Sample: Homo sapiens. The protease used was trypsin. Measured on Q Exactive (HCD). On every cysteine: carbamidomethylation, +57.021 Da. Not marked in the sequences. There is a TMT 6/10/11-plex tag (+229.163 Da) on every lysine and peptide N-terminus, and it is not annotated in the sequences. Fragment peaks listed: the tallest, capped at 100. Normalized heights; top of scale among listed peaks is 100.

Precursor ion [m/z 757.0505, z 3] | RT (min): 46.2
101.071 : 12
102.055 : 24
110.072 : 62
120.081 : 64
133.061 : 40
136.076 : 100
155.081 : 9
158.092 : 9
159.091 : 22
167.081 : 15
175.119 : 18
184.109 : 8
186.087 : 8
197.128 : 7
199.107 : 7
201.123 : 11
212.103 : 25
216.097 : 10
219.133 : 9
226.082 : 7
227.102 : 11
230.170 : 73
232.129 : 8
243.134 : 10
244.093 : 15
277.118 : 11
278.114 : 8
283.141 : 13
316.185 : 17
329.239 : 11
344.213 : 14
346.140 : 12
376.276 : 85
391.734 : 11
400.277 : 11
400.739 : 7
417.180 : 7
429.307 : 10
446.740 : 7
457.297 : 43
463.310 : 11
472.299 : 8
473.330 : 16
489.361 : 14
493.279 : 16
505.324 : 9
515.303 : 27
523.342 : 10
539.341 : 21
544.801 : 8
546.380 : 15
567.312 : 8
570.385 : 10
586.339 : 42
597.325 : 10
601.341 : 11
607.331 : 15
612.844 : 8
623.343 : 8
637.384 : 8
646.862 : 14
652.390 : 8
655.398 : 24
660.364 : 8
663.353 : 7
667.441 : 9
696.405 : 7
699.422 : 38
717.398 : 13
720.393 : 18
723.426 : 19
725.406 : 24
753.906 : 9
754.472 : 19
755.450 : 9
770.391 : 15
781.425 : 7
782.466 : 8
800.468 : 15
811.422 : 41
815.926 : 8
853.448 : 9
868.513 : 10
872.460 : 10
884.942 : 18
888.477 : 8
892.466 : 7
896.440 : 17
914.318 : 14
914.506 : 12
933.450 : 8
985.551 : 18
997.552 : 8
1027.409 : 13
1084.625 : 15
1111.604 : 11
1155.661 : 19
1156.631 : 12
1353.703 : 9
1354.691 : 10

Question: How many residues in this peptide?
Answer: 20 residues in total.

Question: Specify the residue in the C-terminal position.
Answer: Serine, written S.

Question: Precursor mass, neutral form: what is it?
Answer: Applying (m/z − 1.00728) × 3 yields 2268.130 Da.

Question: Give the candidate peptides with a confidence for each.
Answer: VADALTNAVAHVDDM[Oxidation]PNALS (0.98)

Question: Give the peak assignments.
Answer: H immonium 110.072; y2-H2O 201.123; y2 219.133; tag ion 230.170; int. PNA 283.141; b1 329.239; b2 400.277; b3 515.303; b4 586.339; b11 2+ 646.862; b12 2+ 696.405; b5 699.422; b13 2+ 753.906; b6-H2O 782.466; b6 800.468; b14 2+ 811.422; b15 2+ 884.942; b7 914.506; b8 985.551; b9 1084.625; b10 1155.661

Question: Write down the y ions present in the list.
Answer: y2.